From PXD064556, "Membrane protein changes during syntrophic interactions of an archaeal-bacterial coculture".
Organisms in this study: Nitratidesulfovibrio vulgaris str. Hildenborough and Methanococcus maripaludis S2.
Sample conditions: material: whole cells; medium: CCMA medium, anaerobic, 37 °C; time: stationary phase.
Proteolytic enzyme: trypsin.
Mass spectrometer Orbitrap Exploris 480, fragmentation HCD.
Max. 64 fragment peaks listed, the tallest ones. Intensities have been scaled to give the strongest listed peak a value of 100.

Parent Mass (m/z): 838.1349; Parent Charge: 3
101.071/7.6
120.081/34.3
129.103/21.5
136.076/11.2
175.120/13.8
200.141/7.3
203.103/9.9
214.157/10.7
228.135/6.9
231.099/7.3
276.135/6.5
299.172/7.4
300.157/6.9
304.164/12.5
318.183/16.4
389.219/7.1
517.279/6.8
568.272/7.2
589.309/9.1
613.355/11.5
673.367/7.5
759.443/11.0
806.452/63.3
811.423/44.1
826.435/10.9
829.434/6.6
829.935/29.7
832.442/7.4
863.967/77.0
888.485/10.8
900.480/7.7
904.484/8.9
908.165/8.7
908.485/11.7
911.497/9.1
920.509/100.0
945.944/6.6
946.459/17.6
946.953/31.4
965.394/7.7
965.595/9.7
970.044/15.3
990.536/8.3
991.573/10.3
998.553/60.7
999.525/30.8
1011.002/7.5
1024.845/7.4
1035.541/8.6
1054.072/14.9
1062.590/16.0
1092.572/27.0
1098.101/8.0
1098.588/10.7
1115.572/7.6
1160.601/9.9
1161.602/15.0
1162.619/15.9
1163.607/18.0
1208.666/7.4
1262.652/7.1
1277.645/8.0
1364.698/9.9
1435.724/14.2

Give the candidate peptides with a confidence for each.
LGFAQGVLN[Deamidated]GMVVPVLIVDREER
Confidence: very strong, 99%

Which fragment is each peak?
175.120 -> y(1), 304.164 -> y(2), 589.309 -> y(4), 613.355 -> y(10)++, 806.452 -> y(14)++, 863.967 -> y(15)++, 920.509 -> y(16)++, 970.044 -> y(17)++, 998.553 -> y(18)++, 1062.590 -> y(19)++, 1098.101 -> y(20)++, 318.183 -> b(3), 389.219 -> b(4), 517.279 -> b(5), 673.367 -> b(7), 1208.666 -> y(10)-NH3, 911.497 -> y(16)-H2O++, 1054.072 -> y(19)-NH3++, 276.135 -> int. GFA, 101.071 -> immonium Q, 120.081 -> immonium F

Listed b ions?
b3, b4, b5 and b7.

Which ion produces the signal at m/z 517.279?
Peak m/z 517.279 -> b(5): the first 5 residues (LGFAQ), charge 1+.